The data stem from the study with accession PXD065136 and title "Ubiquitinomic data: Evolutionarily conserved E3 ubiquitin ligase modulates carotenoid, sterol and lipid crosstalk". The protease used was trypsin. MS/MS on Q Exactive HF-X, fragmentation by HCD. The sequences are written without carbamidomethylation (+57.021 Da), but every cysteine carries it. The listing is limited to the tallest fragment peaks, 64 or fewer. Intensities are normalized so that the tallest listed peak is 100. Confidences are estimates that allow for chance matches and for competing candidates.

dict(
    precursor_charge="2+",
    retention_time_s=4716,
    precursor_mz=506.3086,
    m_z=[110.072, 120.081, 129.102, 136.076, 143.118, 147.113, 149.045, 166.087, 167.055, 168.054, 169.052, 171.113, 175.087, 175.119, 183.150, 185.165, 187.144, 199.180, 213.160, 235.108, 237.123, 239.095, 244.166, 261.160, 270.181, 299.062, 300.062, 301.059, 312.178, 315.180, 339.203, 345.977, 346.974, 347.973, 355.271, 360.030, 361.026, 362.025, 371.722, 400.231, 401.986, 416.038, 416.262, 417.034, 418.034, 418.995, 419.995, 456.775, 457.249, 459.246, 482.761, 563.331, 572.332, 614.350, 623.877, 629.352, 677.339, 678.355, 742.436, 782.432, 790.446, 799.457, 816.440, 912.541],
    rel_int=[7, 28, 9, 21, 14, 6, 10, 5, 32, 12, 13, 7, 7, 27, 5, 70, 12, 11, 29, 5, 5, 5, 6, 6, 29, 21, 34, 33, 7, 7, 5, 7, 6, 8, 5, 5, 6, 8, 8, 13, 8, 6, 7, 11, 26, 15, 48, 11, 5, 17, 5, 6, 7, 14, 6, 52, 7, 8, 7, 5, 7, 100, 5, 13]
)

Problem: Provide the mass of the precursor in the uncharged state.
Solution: It comes to 1010.603 Da, via (m/z − 1.00728) × 2.

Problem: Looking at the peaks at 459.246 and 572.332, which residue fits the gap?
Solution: Spacing 113.086 -> leucine or isoleucine (L/I), residue mass 113.084.

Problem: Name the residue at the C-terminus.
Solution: Arginine, i.e. R.

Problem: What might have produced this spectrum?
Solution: VLGLGIFHR
Certainty: very high

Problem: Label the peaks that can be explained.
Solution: 175.119 is y1, 312.178 is y2, 459.246 is y3, 572.332 is y4, 629.352 is y5, 315.180 is y5++, 742.436 is y6, 371.722 is y6++, 799.457 is y7, 400.231 is y7++, 912.541 is y8, 456.775 is y8++, 213.160 is b2, 270.181 is b3, 782.432 is y7-NH3, 185.165 is a2, 143.118 is int(LG-CO), 171.113 is int(LG), 261.160 is int(IF), 110.072 is Imm-H, 120.081 is Imm-F

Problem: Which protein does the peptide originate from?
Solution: E3 ubiquitin-protein ligase (A0A0F7SQ62), residues 590 to 598.

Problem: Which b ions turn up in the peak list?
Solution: b2 and b3.

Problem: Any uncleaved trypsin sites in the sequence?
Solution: Zero.

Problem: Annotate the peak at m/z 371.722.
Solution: The ion observed at m/z 371.722 is y6++. It represents the last 6 residues (LGIFHR), charge 2+.